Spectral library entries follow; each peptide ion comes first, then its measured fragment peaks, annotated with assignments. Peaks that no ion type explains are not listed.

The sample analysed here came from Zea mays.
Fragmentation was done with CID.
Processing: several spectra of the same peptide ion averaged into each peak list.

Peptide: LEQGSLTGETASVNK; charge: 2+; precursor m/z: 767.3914
MZ=371.187|INT=19 = b(3)
MZ=447.246|INT=18 = y(4)
MZ=497.227|INT=13 = b(5)-18
MZ=515.238|INT=22 = b(5)
MZ=610.310|INT=22 = b(6)-18
MZ=611.300|INT=16 = b(6)-17
MZ=619.332|INT=25 = y(6)
MZ=628.320|INT=29 = b(6)
MZ=637.313|INT=34 = y(13)-18^2
MZ=710.838|INT=20 = y(14)^2
MZ=711.346|INT=25 = y(14)^2 13C
MZ=729.365|INT=21 = b(7)
MZ=748.373|INT=15 = y(7)
MZ=758.376|INT=27 = prec-18^2
MZ=758.873|INT=36 = prec-17^2
MZ=759.364|INT=29 = prec-17^2 13C
MZ=805.394|INT=85 = y(8)
MZ=906.440|INT=100 = y(9)
MZ=915.427|INT=11 = b(9)
MZ=1019.524|INT=34 = y(10)
MZ=1106.554|INT=20 = y(11)
MZ=1163.576|INT=42 = y(12)
MZ=1291.631|INT=14 = y(13)
MZ=1292.635|INT=14 = y(13) 13C
Confidence: 0.99

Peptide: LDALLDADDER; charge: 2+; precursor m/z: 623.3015
MZ=229.113|INT=11 = b(2)
MZ=300.149|INT=27 = b(3)
MZ=301.156|INT=4 = b(3) 13C
MZ=304.158|INT=7 = y(2)
MZ=342.195|INT=5 = int(LLD)
MZ=419.178|INT=5 = y(3)
MZ=534.213|INT=5 = y(4)
MZ=605.244|INT=29 = y(5)
MZ=703.253|INT=3 = y(6)-17
MZ=720.268|INT=88 = y(6)
MZ=833.351|INT=100 = y(7)
MZ=946.431|INT=26 = y(8)
MZ=1017.473|INT=21 = y(9)
MZ=1132.496|INT=11 = y(10)
Confidence: 0.99